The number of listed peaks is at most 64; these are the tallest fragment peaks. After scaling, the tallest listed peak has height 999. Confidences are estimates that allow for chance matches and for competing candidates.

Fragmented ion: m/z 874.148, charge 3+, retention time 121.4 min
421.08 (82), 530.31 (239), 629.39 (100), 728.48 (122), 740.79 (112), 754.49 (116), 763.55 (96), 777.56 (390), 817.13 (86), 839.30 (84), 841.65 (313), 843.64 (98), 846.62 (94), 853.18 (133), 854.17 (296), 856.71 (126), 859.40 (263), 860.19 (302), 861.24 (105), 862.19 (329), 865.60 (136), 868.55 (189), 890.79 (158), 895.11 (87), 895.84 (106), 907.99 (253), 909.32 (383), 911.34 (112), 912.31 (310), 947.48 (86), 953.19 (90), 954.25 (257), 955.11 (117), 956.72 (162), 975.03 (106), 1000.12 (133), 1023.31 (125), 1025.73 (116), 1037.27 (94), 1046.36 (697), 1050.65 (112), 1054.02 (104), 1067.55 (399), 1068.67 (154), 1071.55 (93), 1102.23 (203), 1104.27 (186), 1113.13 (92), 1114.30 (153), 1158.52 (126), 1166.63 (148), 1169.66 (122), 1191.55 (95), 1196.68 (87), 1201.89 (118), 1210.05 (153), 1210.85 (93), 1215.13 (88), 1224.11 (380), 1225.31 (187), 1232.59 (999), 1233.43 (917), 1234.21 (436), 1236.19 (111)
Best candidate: K[+229.1629]GDVVIVLTGWRPGSGFTNTMR
Posterior probability: 0.65
Other candidates: [+229.1629]-KGDVVIVLTGWRPGSGFTNTMR, 0.20
Localization is not certain.
Species: Homo sapiens
Precursor neutral mass: 2619.422 Da
Annotation (best match):
530.31 b3
629.39 b4
728.48 b5
777.56 b12²⁺
841.65 b6
890.79 y16²⁺
1000.12 b17²⁺
1046.36 y19²⁺
1067.55 y10
1068.67 y10 13C
1158.52 b20²⁺
1224.11 b21²⁺

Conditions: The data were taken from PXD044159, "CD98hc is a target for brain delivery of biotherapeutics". Source species: Homo sapiens. Brain capillaries lysed in DDM buffer, sonicated, reduced/alkylated, TCA-precipitated, LysC/trypsin digested, TMT 10-plex labelled, pooled, high-pH reversed-phase fractionated into 8 fractions; LC-MS2/MS3 on Orbitrap Fusion. Proteins were cut into peptides with trypsin. Fragmentation was carried out by CID, with Orbitrap Fusion as the instrument. Fragment masses are of low resolution, good to about 0.5 m/z.